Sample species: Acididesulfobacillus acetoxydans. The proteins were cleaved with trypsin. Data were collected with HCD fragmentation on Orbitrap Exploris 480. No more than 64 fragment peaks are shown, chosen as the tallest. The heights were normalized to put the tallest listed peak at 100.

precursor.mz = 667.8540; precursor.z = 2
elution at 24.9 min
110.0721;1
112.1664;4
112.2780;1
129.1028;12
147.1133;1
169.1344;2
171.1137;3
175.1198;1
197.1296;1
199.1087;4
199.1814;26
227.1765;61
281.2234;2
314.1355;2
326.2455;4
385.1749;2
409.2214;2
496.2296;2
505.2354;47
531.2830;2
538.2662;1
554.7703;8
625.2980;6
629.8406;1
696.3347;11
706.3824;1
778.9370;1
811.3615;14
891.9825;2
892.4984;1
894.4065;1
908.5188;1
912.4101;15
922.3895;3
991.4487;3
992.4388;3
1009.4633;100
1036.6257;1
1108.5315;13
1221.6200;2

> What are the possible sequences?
{"ILVPTDASEFSR": 0.99}

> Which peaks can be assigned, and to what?
- VP-CO internal, 169.1344
- PT-CO internal, 171.1137
- y1, 175.1198
- VP internal, 197.1296
- PT internal, 199.1087
- a2, 199.1814
- b2, 227.1765
- PTD internal, 314.1355
- b3, 326.2455
- PTDA internal, 385.1749
- y3, 409.2214
- y9-H2O²⁺, 496.2296
- y9²⁺, 505.2354
- y4, 538.2662
- y10²⁺, 554.7703
- y5, 625.2980
- y6, 696.3347
- y7, 811.3615
- y8-H2O, 894.4065
- y8, 912.4101
- y9-H2O, 991.4487
- y9-NH3, 992.4388
- y9, 1009.4633
- y10, 1108.5315
- y11, 1221.6200

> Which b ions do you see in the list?
b2 and b3.

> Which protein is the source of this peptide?
Universal stress protein (DEACI_0687, A0A8S0W1W5), residues 8 to 19.

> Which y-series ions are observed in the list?
y1, y3, y4, y5, y6, y7, y8, y9, y10 and y11.